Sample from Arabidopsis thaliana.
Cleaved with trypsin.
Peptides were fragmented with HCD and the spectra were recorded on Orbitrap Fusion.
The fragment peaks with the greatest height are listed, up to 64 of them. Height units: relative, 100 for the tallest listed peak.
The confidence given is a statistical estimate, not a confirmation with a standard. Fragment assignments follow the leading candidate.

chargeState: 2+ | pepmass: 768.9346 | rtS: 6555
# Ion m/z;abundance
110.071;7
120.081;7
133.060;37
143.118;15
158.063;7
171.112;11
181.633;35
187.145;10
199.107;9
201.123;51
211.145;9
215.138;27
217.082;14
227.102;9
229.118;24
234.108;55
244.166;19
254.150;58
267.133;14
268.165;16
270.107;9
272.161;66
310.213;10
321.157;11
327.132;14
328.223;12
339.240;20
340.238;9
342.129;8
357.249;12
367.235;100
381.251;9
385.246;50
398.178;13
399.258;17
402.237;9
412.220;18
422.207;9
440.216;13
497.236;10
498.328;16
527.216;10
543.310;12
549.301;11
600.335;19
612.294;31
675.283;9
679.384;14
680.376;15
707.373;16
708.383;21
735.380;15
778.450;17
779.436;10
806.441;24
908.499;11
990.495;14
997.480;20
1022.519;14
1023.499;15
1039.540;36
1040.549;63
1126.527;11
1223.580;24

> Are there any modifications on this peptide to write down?
No.

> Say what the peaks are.
133.060  y1
234.108  y2
543.310  y5
600.335  y6
1039.540  y11
171.112  b2
272.161  b3
385.246  b4
498.328  b5
217.082  y2-NH3
1022.519  y11-NH3
254.150  b3-H2O
367.235  b4-H2O
806.441  b9-H2O
143.118  a2
244.166  a3
357.249  a4
187.145  int TL-CO
201.123  int VT
211.145  int IP
215.138  int TL
268.165  int IPG
270.107  int PGD
310.213  int PLV
327.132  int PGDG
328.223  int TLI
381.251  int LIPG
440.216  int PGDGI
497.236  int PGDGIG

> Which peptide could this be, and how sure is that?
AVTLIPGDGIGPLVTN
Probability correct: 99%

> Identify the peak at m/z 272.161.
The annotation at m/z 272.161 is b3, which stands for the first 3 residues (AVT), charge 1+.